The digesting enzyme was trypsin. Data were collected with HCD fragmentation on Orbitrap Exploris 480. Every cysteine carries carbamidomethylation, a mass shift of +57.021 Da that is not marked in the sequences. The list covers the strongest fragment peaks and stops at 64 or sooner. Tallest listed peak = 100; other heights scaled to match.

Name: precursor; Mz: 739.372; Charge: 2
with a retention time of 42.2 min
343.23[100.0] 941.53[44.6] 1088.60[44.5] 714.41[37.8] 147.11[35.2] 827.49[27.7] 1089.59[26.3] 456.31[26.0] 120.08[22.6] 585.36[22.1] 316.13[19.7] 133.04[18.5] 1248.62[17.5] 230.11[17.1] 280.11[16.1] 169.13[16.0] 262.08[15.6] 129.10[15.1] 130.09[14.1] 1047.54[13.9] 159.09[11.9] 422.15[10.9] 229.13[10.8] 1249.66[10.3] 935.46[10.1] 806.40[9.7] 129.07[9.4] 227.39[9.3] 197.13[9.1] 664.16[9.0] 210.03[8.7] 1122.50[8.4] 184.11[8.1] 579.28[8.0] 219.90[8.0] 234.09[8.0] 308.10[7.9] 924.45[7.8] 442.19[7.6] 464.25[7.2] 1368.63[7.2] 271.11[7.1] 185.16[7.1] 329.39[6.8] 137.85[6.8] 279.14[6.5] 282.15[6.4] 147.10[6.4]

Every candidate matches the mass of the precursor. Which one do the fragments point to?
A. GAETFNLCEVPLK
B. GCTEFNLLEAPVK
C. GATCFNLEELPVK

Which one? C, GATCFNLEELPVK.

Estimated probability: 99%
Matched peaks: 147.11 [y1]; 343.23 [y3]; 456.31 [y4]; 585.36 [y5]; 714.41 [y6]; 827.49 [y7]; 941.53 [y8]; 1088.60 [y9]; 1248.62 [y10]; 129.07 [b2]; 230.11 [b3]; 129.10 [y1-H2O]; 130.09 [y1-NH3]; 169.13 [internal PV-CO]; 197.13 [internal PV]; 262.08 [internal TC]; 120.08 [immonium F]; 133.04 [immonium C(cam)]